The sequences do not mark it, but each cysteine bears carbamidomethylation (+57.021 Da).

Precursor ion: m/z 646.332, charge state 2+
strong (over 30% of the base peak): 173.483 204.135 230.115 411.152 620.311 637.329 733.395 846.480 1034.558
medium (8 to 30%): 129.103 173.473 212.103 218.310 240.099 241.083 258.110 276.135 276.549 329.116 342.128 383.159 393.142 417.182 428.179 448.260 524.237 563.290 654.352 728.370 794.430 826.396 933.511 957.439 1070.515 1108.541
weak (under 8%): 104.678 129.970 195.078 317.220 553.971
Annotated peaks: [(204.135, "y2"), (317.220, "y3"), (448.260, "y4"), (563.290, "y5"), (620.311, "y6"), (733.395, "y7"), (846.480, "y8"), (933.511, "y9"), (1034.558, "y10"), (258.110, "b2"), (129.103, "y1-H2O"), (240.099, "b2-H2O"), (241.083, "b2-NH3"), (342.128, "b3-NH3"), (428.179, "b4-H2O"), (654.352, "b6-H2O"), (826.396, "b8-H2O"), (957.439, "b9-H2O"), (1070.515, "b10-H2O"), (230.115, "a2"), (637.329, "precursor-H2O++"), (417.182, "int. IGDM")]
Best hit: QETSIIGDMLGK
Chance of being right: 99%
Formula: C54H94N14O20S; Theoretical neutral mass: 1290.6490 Da; Share of listed intensity explained: 69%; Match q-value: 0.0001; Protein: Chemotaxis protein CheA (cheA-3, Q72AC5); Protein positions: 518-529; Order not shown by the fragments: Q1-E2, G11-K12

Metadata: The sample material stems from Nitratidesulfovibrio vulgaris str. Hildenborough. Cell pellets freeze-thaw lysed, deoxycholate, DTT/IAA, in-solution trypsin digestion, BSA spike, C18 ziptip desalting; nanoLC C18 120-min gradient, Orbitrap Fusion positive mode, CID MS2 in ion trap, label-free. Sample conditions: strain: Hildenborough DSM 644; material: whole cell pellet; treatment: no sulfamethoxazole; dose: 0 µM; medium: hydrogen, acetate, sulfate; time: day 31, late stationary phase; extract: tryptic digest of crude extract. The sample was digested using trypsin. Acquisition: HCD on Orbitrap Fusion.